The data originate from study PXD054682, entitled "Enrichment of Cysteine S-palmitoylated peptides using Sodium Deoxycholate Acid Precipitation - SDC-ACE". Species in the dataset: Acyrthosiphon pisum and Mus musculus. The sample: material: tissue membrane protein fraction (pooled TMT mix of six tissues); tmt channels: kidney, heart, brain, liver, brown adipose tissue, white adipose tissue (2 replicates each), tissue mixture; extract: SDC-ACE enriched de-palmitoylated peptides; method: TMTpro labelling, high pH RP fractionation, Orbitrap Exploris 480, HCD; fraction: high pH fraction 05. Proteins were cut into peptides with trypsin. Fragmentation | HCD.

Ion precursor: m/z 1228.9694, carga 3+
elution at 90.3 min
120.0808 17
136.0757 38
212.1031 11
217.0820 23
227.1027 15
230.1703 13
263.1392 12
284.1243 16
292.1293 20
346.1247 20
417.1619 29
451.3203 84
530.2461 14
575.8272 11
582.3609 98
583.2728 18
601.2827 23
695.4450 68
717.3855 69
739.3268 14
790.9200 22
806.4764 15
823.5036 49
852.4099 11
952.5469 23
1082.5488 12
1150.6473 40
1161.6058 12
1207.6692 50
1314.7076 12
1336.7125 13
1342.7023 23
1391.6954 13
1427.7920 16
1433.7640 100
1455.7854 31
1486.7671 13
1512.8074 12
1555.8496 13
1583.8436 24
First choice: SEEALALPRDFLLGAYQTEFPEGPTEQLMK(+304.21) (99%)
Modifications: a TMTpro tag on K30 | Elemental formula: C160[13C]7H259N37[15N]2O52S | Theoretical neutral mass: 3683.8718 Da | Mass error: +4.0 ppm | Intensity explained: 91% | Cleavages seen: 20 of 29 | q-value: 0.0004 | From protein: Bifunctional epoxide hydrolase 2 (Ephx2, P34914) | Taxon: Mus musculus | Order not shown by the fragments: S1-E2, L7-D10, F11-L12, Y16-E19, P24-T25
Explained peaks: y10 at 1433.7640 | y2 at 582.3609 | y1 at 451.3203 | y10++ at 717.3855 | y3 at 695.4450 | y8 at 1207.6692 | y4 at 823.5036 | y7 at 1150.6473 | imm Y at 136.0757 | b13 at 1455.7854 | b4 at 417.1619 | b15 at 1583.8436 | y5 at 952.5469 | b6 at 601.2827 | b12 at 1342.7023 | b2 at 217.0820 | y11++ at 790.9200 | internal-YQ at 292.1293 | b3 at 346.1247 | b6-H2O at 583.2728 | imm F at 120.0808 | a13 at 1427.7920 | internal-PEG at 284.1243 | y4-NH3 at 806.4764 | internal-PE at 227.1027 | b5 at 530.2461 | a15 at 1555.8496 | y9 at 1336.7125 | b10 at 1082.5488 | a12 at 1314.7076 | b14 at 1512.8074 | y7++ at 575.8272